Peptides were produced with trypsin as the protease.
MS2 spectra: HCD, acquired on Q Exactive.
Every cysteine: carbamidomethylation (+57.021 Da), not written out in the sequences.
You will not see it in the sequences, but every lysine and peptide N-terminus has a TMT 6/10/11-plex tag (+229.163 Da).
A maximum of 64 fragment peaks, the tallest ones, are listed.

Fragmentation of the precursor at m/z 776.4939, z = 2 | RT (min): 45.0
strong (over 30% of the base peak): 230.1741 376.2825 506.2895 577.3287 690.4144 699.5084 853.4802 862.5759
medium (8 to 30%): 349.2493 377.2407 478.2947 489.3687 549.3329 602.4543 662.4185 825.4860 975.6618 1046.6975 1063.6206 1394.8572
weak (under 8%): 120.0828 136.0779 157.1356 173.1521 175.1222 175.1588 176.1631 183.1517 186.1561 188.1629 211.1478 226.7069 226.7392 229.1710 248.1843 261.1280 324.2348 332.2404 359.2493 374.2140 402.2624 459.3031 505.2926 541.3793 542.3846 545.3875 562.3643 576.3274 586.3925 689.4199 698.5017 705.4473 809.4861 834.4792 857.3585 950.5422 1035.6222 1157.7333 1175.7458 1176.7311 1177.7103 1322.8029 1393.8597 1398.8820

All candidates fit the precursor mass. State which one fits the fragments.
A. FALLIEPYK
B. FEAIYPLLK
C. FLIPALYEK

FEAIYPLLK, choice B. In terms of matched b and y ions, the counts are 4 for A, 14 for B and 4 for C.

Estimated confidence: high
Fragment ions: 376.2825 y1+; 489.3687 y2+; 602.4543 y3+; 699.5084 y4+; 862.5759 y5+; 975.6618 y6+; 1046.6975 y7+; 1175.7458 y8+; 506.2895 b2+; 577.3287 b3+; 690.4144 b4+; 853.4802 b5+; 950.5422 b6+; 1063.6206 b7+; 1157.7333 y8-H2O+; 349.2493 a1+; 478.2947 a2+; 549.3329 a3+; 662.4185 a4+; 825.4860 a5+; 1035.6222 a7+; 183.1517 int. PL-CO; 211.1478 int. PL; 261.1280 int. YP; 324.2348 int. PLL; 374.2140 int. IYP; 120.0828 F immonium; 136.0779 Y immonium; 230.1741 cleaved tag; 1176.7311 y8+ 13C